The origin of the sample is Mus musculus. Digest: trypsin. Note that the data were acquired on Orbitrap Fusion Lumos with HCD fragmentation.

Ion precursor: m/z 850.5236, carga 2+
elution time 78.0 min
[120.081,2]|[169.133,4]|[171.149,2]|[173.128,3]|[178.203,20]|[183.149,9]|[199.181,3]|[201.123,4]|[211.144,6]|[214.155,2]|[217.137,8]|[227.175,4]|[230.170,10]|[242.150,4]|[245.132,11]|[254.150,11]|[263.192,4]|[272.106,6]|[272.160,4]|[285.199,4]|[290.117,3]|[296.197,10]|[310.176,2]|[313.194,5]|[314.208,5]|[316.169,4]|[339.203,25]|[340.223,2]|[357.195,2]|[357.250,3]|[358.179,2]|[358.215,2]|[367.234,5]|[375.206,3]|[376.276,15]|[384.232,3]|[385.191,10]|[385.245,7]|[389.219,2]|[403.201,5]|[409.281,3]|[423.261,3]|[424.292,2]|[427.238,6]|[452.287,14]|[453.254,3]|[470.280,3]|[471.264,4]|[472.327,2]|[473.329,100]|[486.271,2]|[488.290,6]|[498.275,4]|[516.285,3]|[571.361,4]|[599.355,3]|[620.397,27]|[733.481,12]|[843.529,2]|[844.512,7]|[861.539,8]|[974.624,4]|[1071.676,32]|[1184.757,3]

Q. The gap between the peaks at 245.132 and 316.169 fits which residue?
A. For a gap of 71.037, the match is alanine (A), with residue mass 71.037.

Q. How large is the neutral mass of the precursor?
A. It comes to 1699.033 Da, via (m/z − 1.00728) × 2.

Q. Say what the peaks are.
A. 473.329 is y2; 1071.676 is y7; 620.397 is y3; 339.203 is int PIQ; 376.276 is y1; 452.287 is int LPIQ; 733.481 is y4; 254.150 is int ASL-H2O; 245.132 is b2; 385.191 is b4-H2O; 296.197 is int SLL-H2O; 230.170 is cleaved tag; 183.149 is int LP-CO; 861.539 is y5; 217.137 is a2; 844.512 is y5-NH3; 385.245 is int ASLL; 211.144 is int LP; 488.290 is a5; 272.106 is int MAS-H2O; 403.201 is b4; 314.208 is int SLL; 316.169 is b3; 242.150 is int IQ; 974.624 is y6; 498.275 is b5-H2O; 227.175 is int LL; 201.123 is int SL; 272.160 is int ASL; 1184.757 is y8; 516.285 is b5; 599.355 is int PIQLF; 375.206 is a4; 173.128 is int SL-CO; 290.117 is int MAS; 199.181 is int LL-CO; 120.081 is F immonium; 214.155 is int IQ-CO; 486.271 is int QLFP; 358.215 is int LFP; 389.219 is int QLF

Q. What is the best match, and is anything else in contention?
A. {"LMASLLPIQLFPK[+229.1629]": "confident"}